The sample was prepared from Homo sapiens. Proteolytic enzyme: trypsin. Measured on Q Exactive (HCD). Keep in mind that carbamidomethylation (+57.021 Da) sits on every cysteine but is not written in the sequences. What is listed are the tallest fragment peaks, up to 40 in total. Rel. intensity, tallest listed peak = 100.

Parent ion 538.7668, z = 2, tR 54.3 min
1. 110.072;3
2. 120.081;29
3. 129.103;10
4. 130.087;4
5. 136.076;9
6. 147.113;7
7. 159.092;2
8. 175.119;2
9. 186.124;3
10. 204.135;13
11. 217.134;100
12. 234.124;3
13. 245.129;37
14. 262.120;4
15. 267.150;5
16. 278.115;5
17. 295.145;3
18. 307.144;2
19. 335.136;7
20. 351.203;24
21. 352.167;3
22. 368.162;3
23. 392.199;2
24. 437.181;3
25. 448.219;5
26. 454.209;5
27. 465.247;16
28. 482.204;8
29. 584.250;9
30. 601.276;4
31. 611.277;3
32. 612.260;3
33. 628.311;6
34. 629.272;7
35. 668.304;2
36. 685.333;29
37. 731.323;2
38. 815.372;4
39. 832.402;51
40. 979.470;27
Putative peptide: PFFGYNFGK, probability 0.99
Mods: none | Chemical formula: C55H69N11O12 | Precursor mass error: +5.9 ppm | Explained intensity: 90% | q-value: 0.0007 | Species: Homo sapiens | Precursor neutral mass: 1075.519 Da
Labelled peaks: 147.113 y1; 204.135 y2; 351.203 y3; 465.247 y4; 628.311 y5; 685.333 y6; 832.402 y7; 979.470 y8; 245.129 b2; 392.199 b3; 129.103 y1-H2O; 130.087 y1-NH3; 186.124 y2-H2O; 448.219 y4-NH3; 668.304 y6-NH3; 815.372 y7-NH3; 217.134 a2; 234.124 int. NF-CO; 262.120 int. NF; 267.150 int. FF-CO; 278.115 int. YN; 295.145 int. FF; 335.136 int. GYN; 352.167 int. FFG; 368.162 int. FGY; 482.204 int. FGYN; 120.081 imm F; 136.076 imm Y